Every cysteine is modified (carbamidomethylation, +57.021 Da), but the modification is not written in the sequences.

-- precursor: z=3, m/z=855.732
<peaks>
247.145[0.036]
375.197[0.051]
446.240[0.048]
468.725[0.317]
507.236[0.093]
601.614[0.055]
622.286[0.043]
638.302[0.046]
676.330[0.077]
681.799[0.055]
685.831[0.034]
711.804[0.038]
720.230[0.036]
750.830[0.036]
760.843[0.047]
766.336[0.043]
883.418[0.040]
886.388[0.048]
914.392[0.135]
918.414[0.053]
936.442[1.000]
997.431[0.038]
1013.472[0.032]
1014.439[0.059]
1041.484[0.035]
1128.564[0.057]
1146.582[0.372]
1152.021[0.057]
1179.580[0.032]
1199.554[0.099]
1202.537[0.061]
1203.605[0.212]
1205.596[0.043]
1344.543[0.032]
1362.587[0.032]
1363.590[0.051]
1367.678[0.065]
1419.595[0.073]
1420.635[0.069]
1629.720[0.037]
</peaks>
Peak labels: y_4 375.197, y_5 +A 446.240, y_7 +TE 676.330, y_9 +PY 936.442, y_9 2+ 468.725, y_11 +PI 1146.582, y_12 +G 1203.605, b_2 +VF 247.145, b_7 914.392, b_8 +V 1013.472, b_11 +DAY 1362.587, b_12 +G 1419.595, y_11-H2O 1128.564, y_17-NH3 2+ 883.418, b_6-NH3 766.336, b_11 13C 1363.590
Rank 1: VFMYNQMVDAYGPIPYTEAGNGK
Certainty: 90%
PTMs: none
Molecular formula: C116H169N27O35S2
Explained intensity: 68%
Backbone bonds with an ion: 9 of 22
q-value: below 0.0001
Neutral mass: 2564.174 Da
Residues whose order the peaks leave open: V1-F2, M3-M7, D9-Y11, P13-I14, P15-Y16, T17-E18, G20-K23

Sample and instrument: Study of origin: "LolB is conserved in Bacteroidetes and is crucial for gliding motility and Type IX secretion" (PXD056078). This sample is of Flavobacterium johnsoniae origin. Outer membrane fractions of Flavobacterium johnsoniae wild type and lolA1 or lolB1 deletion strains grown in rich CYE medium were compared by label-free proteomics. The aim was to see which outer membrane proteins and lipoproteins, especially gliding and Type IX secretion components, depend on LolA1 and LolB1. The proteins underwent trypsin digestion. Mass spectrometer: timsTOF Pro.